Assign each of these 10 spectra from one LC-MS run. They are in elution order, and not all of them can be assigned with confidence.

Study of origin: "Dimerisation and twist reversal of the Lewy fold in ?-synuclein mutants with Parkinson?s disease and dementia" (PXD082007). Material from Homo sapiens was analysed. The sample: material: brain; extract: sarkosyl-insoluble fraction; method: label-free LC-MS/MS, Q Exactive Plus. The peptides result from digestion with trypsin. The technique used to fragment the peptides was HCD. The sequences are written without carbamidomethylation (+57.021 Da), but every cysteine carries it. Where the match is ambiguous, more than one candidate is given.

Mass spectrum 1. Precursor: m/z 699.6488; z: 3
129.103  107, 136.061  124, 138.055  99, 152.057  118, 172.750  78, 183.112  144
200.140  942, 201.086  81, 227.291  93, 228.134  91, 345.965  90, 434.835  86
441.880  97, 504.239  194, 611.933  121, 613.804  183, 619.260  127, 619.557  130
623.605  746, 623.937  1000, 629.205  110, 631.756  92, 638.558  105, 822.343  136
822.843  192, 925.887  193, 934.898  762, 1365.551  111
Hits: no confident match
Precursor neutral mass: 2095.925 Da

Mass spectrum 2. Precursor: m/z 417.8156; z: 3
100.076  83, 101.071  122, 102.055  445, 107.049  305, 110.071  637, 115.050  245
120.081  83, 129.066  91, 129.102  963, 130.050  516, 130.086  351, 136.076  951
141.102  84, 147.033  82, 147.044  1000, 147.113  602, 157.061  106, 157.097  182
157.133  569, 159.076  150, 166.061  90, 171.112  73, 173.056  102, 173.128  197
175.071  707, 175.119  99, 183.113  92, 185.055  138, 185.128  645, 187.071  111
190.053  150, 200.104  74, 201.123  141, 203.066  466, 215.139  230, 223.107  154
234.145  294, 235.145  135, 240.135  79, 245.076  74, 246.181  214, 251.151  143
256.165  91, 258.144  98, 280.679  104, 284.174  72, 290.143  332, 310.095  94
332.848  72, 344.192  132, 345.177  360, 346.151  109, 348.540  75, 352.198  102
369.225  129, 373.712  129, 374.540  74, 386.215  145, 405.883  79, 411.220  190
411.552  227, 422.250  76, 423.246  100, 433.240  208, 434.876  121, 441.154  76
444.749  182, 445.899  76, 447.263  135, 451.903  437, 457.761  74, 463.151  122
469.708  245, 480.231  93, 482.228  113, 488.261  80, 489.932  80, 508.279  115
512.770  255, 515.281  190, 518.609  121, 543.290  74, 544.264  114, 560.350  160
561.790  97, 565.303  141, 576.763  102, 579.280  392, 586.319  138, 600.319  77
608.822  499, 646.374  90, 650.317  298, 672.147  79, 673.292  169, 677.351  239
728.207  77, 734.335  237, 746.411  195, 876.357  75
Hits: unassigned
Precursor neutral mass: 1250.425 Da

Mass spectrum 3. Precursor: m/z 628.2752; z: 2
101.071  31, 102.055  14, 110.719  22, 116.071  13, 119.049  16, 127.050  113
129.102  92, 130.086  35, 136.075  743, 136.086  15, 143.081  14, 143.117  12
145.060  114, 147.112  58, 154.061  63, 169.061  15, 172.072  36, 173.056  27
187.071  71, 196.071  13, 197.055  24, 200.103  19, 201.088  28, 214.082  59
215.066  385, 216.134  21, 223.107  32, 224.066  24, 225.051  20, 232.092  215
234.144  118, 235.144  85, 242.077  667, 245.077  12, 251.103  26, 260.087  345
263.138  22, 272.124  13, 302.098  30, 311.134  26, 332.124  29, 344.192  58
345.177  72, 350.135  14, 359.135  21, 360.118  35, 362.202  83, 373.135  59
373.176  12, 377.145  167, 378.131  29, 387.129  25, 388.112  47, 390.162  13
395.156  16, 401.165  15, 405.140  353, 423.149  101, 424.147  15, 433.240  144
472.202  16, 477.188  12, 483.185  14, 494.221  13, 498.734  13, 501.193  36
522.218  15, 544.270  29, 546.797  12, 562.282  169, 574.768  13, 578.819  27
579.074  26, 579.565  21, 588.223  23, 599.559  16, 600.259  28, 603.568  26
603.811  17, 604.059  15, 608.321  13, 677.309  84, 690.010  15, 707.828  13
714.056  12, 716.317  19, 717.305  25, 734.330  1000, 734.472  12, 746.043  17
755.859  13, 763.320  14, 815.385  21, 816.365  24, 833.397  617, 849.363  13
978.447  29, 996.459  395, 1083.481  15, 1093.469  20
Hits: not identified
Precursor neutral mass: 1254.536 Da

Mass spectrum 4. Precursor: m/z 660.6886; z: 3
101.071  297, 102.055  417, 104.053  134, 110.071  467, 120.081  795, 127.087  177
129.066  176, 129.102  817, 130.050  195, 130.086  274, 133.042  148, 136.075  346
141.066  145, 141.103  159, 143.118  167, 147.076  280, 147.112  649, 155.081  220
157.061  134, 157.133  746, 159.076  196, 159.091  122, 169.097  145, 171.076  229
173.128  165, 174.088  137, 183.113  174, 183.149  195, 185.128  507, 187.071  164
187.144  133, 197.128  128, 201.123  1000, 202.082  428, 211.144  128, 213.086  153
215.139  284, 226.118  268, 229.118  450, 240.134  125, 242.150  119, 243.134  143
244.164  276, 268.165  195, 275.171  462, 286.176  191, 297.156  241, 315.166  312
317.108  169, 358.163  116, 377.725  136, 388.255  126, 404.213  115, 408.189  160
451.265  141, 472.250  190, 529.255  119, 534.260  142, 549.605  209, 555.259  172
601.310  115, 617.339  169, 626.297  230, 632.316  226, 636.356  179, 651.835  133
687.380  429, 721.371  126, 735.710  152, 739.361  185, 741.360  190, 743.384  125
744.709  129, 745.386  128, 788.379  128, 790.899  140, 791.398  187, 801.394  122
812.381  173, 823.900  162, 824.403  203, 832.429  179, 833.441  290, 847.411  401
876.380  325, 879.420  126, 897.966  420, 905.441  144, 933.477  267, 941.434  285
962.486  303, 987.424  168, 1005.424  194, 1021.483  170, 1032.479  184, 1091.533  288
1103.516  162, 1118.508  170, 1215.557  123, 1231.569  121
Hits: unassigned
Precursor neutral mass: 1979.044 Da

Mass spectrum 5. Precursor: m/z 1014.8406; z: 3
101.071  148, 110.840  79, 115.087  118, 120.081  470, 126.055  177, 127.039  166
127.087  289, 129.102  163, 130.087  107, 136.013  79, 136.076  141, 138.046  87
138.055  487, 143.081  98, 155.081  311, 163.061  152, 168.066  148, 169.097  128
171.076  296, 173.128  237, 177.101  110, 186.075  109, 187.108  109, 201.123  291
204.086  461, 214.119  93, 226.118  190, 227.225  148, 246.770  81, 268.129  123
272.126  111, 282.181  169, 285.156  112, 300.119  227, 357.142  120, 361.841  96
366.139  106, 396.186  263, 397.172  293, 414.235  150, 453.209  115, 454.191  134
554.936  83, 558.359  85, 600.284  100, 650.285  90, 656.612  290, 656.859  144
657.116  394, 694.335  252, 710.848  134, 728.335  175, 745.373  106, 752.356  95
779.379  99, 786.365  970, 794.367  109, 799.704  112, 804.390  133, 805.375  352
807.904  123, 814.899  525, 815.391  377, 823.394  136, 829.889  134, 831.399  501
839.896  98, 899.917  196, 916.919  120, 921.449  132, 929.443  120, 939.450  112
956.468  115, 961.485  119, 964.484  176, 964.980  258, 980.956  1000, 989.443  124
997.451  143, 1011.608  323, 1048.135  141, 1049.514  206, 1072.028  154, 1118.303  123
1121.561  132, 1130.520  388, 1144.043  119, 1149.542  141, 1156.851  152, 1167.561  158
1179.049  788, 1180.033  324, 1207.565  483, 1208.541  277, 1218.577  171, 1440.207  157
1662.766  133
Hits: no confident match
Precursor neutral mass: 3041.500 Da

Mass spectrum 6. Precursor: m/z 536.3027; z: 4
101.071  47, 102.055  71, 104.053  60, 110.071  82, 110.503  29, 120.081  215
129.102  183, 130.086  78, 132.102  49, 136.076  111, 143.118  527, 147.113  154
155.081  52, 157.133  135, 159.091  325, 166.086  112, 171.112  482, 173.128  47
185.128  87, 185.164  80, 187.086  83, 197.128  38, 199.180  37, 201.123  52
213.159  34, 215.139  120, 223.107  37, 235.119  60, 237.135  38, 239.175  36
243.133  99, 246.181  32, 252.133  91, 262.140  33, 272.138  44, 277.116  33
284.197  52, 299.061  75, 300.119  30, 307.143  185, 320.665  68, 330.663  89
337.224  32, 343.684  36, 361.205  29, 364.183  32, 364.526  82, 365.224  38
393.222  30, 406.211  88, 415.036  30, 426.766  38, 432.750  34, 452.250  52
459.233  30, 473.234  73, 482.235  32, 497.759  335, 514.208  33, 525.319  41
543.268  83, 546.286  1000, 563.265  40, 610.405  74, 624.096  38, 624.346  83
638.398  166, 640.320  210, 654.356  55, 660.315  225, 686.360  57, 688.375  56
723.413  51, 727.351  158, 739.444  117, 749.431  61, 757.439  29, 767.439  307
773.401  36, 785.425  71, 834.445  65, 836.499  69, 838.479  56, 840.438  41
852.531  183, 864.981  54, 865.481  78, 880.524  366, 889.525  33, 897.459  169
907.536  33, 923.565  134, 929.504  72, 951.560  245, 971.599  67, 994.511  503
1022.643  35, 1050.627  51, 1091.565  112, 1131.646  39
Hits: unassigned
Precursor neutral mass: 2141.182 Da

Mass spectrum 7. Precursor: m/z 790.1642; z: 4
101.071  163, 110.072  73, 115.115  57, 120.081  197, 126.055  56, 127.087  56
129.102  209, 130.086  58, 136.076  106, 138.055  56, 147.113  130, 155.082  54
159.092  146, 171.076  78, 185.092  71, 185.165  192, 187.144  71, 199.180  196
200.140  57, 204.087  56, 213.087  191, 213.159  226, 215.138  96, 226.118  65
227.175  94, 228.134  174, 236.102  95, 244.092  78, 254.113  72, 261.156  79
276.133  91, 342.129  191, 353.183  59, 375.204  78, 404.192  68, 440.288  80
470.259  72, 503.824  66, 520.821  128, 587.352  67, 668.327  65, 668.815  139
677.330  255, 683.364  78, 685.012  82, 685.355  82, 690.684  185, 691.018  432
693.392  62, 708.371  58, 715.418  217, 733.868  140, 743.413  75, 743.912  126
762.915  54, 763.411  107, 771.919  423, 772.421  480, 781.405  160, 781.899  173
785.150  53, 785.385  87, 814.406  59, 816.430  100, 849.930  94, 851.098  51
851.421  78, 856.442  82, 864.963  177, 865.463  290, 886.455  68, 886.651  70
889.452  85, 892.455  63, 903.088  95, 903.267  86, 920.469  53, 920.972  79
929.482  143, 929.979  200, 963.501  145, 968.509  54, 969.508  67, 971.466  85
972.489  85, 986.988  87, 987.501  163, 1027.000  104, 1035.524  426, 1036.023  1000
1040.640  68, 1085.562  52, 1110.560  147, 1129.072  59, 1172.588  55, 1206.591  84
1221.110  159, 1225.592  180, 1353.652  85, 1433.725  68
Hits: no confident match
Precursor neutral mass: 3156.628 Da
Some peaks fit a peptide that may have been co-isolated: LLQDFFNGRDLNK, 2+, precursor 790.41. Ions: y1 147.113, b2 227.175, y2 261.156, b4 470.259, y7 816.430, y8 963.501, b10 1206.591, y10 1225.592, y11 1353.652, b12 1433.725

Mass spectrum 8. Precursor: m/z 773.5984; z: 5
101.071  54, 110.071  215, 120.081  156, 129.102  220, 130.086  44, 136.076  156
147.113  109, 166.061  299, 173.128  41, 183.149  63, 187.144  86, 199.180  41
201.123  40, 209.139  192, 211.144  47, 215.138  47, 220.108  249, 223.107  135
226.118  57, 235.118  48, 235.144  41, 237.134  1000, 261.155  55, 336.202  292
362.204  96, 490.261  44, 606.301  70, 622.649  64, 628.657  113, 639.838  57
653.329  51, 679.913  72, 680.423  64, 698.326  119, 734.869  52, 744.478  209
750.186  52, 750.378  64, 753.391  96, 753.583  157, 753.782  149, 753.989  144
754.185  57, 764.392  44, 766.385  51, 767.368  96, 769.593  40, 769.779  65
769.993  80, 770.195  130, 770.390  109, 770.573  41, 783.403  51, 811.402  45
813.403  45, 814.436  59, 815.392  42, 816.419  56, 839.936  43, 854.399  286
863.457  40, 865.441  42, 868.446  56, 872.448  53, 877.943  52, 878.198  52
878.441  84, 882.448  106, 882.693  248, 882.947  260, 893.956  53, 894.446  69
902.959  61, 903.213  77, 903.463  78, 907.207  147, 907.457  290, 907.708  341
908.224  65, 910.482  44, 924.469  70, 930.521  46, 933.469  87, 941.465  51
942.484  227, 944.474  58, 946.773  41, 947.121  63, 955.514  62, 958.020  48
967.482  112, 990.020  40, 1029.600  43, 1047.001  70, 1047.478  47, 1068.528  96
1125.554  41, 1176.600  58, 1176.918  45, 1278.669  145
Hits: no confident match
Precursor neutral mass: 3862.956 Da

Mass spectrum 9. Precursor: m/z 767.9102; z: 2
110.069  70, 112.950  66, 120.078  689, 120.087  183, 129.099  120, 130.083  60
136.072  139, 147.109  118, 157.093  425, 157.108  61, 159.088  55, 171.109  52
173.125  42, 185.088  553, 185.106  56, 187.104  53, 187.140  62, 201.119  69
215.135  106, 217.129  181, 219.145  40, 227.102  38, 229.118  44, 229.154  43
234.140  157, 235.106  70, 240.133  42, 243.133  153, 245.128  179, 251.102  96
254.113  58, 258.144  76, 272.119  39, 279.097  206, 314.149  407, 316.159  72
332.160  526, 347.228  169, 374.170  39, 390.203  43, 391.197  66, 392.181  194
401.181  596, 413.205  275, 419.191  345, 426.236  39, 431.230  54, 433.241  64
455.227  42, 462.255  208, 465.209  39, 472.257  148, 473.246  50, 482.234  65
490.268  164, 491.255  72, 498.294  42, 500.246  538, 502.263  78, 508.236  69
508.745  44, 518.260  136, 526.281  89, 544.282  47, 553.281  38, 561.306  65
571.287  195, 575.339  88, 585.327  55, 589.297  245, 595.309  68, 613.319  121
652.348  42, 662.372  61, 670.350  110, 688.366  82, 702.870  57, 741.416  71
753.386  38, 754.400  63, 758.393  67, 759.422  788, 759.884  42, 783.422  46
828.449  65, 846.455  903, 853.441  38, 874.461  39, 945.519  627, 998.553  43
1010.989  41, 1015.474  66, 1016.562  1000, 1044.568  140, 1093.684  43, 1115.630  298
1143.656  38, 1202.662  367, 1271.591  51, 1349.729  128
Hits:
#1 SPFSVAVSPSLDLSK picked at isotope +1	fairly confident
Calculated monoisotopic mass: 1532.8086 Da | Precursor neutral mass: 1533.806 Da (M+1 peak)
Fragment ions:
229.118	internal LD
235.106	internal FS
240.133	internal SVA-H2O
245.128	internal PF
258.144	internal SVA
314.149	b3-H2O
332.160	b3
347.228	y3
391.197	a4
401.181	b4-H2O
413.205	internal PSLD
419.191	b4
431.230	internal PFSV
462.255	y4
490.268	a5
500.246	b5-H2O
502.263	internal PFSVA
518.260	b5
561.306	a6
571.287	b6-H2O
575.339	y5
589.297	b6
613.319	internal PSLDLS
662.372	y6
670.350	b7-H2O
688.366	b7
741.416	y7-H2O
759.422	y7
828.449	y8-H2O
846.455	y8
945.519	y9
998.553	y10-H2O
1016.562	y10
1115.630	y11
1202.662	y12
1349.729	y13

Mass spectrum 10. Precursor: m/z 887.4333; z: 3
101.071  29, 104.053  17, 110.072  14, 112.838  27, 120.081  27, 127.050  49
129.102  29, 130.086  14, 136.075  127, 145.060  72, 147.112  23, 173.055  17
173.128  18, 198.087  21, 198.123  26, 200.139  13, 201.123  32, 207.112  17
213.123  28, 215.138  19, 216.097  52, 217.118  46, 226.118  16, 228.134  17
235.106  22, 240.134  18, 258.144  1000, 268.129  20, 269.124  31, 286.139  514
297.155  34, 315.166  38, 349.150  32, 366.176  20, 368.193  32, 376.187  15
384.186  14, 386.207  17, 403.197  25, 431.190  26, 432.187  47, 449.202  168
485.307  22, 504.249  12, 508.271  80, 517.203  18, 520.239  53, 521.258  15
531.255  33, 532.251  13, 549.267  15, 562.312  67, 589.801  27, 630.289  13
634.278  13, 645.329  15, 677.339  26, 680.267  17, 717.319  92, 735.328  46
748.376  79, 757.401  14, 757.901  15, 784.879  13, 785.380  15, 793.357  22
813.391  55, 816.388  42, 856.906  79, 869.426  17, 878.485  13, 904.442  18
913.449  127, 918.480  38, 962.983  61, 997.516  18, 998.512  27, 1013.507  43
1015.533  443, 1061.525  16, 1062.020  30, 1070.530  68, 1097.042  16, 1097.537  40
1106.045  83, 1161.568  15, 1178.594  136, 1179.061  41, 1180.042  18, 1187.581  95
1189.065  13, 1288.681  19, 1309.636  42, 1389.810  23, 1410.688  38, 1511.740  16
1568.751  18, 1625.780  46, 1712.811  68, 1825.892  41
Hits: no confident match
Precursor neutral mass: 2659.278 Da